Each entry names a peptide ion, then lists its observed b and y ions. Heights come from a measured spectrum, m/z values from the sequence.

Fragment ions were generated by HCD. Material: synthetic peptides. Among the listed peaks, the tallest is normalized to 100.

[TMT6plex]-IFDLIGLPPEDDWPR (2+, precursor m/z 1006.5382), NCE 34
(1669.822 9) [y14] (1554.825 6) [b12] (1522.754 6) [y13] (1439.798 5) [b11] (1407.727 29) [y12] (1294.643 16) [y11] (1181.559 44) [y10] (1124.537 5) [y9] (1011.453 93) [y8] (1001.623 83) [b7]
(914.400 6) [y7] (888.539 65) [b6] (831.518 44) [b5] (718.434 44) [b4] (688.305 9) [y5] (605.350 92) [b3] (573.278 40) [y4] (490.323 14) [b2] (458.251 100) [y3] (343.254 40) [b1]
(272.172 17) [y2] (175.119 11) [y1]

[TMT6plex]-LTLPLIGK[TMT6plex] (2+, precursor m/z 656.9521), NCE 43
(970.650 8) [y7] (937.628 2) [b7] (880.607 6) [b6] (869.602 9) [y6] (767.523 15) [b5] (756.518 77) [y5] (659.465 11) [y4] (654.439 6) [b4] (557.386 50) [b3] (546.381 36) [y3]
(444.302 100) [b2] (433.297 62) [y2] (376.276 20) [y1] (343.254 57) [b1]

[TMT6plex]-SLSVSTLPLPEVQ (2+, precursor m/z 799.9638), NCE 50
(917.551 3) [b7] (804.466 17) [b6] (703.419 45) [b5] (616.387 38) [b4] (517.318 100) [b3] (472.240 4) [y4] (430.286 44) [b2] (317.202 49) [b1] (246.145 25) [y2] (147.076 58) [y1]

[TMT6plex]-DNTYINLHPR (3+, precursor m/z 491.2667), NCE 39
(950.478 7) [b6] (912.505 2) [y7] (836.435 7) [b5] (749.442 22) [y6] (723.351 38) [b4] (636.358 56) [y5] (560.288 100) [b3] (522.315 20) [y4] (459.240 32) [b2] (409.231 25) [y3]
(345.197 14) [b1] (318.682 2) [y5^2] (272.172 54) [y2] (261.661 2) [y4^2] (205.119 5) [y3^2] (175.119 20) [y1]

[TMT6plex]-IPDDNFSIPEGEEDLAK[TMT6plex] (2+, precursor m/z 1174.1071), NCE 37
(1792.880 1) [y14] (1787.817 1) [b14] (1677.853 2) [y13] (1563.810 2) [y12] (1416.742 5) [y11] (1357.684 2) [b10] (1329.710 6) [y10] (1216.626 90) [y9] (1131.588 12) [b8] (1119.573 6) [y8]
(1018.504 32) [b7] (990.531 36) [y7] (933.509 4) [y6] (931.472 15) [b6] (804.466 13) [y5] (784.404 16) [b5] (675.424 19) [y4] (670.361 40) [b4] (560.397 58) [y3] (555.334 26) [b3]
(447.313 39) [y2] (440.307 2) [b2] (376.276 59) [y1] (343.254 100) [b1]